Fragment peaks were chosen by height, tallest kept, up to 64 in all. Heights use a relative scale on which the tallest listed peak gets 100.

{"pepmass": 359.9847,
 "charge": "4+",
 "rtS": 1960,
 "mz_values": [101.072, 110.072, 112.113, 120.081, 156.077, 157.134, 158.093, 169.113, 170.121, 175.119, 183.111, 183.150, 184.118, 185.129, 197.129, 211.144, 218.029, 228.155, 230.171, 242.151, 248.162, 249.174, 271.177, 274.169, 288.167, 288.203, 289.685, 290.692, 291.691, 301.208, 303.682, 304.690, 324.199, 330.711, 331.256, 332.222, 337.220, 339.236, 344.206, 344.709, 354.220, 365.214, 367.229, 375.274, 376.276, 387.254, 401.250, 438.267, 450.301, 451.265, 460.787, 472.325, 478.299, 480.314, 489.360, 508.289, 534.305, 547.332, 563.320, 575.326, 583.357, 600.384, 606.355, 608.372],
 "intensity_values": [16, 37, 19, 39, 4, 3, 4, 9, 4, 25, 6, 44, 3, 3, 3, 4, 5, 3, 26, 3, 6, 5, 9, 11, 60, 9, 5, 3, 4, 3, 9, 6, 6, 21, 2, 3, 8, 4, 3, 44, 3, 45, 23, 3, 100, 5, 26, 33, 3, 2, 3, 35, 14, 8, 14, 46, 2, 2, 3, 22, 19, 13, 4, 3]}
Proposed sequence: [+229.1629]-AHHILFLK[+229.1629], high, 99%
Calculated monoisotopic mass: 1435.9069 Da
Precursor mass error: +1.9 ppm
Cleavages seen: 7 of 7
Measured neutral mass: 1435.910 Da
Residues the ladder does not order: none
Peak labels:
110.072 → imm H
120.081 → imm F
230.171 → intact tag
288.167 → b3 2+
301.208 → b1
344.709 → b4 2+
376.276 → y1
401.250 → b5 2+
438.267 → b2
489.360 → y2
547.332 → a3
575.326 → b3

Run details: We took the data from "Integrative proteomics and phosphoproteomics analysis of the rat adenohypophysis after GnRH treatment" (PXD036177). Sampled organism(s): Rattus norvegicus. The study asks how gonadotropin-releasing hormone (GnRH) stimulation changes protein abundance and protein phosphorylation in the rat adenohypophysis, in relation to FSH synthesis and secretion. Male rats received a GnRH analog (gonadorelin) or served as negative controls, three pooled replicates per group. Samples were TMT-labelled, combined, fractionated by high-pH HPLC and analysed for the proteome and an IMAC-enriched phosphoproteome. Sample conditions: material: adenohypophysis; multiplexed conditions: negative control and GnRH (gonadorelin) treated. Proteolytic enzyme: trypsin. Instrument and fragmentation method: Q Exactive HF, HCD.